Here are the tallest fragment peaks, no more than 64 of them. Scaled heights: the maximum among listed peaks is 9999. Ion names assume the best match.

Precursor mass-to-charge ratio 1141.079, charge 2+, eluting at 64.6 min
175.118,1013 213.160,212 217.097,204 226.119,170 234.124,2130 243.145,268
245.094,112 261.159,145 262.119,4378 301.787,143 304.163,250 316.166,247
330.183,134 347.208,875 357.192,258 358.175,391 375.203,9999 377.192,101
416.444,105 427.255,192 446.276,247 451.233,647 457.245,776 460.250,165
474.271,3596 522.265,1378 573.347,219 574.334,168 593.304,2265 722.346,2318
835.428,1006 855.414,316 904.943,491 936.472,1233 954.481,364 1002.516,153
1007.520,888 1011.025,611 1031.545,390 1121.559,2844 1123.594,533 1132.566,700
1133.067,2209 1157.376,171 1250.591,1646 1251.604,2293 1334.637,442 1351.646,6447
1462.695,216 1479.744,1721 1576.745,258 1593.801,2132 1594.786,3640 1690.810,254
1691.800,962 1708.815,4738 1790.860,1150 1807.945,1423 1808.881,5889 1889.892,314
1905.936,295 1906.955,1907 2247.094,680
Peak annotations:
y1+: 175.118
y2+: 304.163
y3+: 451.233
y4+: 522.265
y5+: 593.304
y6+: 722.346
y7+: 835.428
y8+: 936.472
y9+: 1007.520
y10+: 1121.559
y11+: 1250.591
y12+: 1351.646
y13+: 1479.744
y14+: 1593.801
y15+: 1708.815
y17+: 1906.955
b2+: 262.119
b3+: 375.203
b4+: 474.271
b5+: 573.347
b9+: 1031.545
y12-NH3+: 1334.637
y13-NH3+: 1462.695
y14-NH3+: 1576.745
y15-H2O+: 1690.810
y15-NH3+: 1691.800
y16-NH3+: 1790.860
y17-NH3+: 1889.892
b2-NH3+: 245.094
b3-H2O+: 357.192
b3-NH3+: 358.175
b4-NH3+: 457.245
a2+: 234.124
a3+: 347.208
a4+: 446.276
parent-NH3++: 1132.566
internal LV: 213.160
internal NK: 243.145
internal FL: 261.159
internal LVVD: 427.255
y11+ isotope: 1251.604
Interpretation: NFLVVDNKTENATIEAAFER [almost certain]
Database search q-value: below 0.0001; From protein: V-type proton ATPase subunit F (SMACR_01757, A0A8S9A406); Position in protein: 43-62; Protein's organism: Sordaria macrospora

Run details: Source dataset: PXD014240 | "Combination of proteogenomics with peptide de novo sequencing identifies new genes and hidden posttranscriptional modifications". Sample source (organism): Sordaria macrospora. Experimental condition: strain: R19027 (wild type); genotype: wild type; genome: PRJNA391581; material: mycelium; time: 7 days; medium: BMM liquid medium; method: trypsin digestion, pH 8. Protease used: trypsin.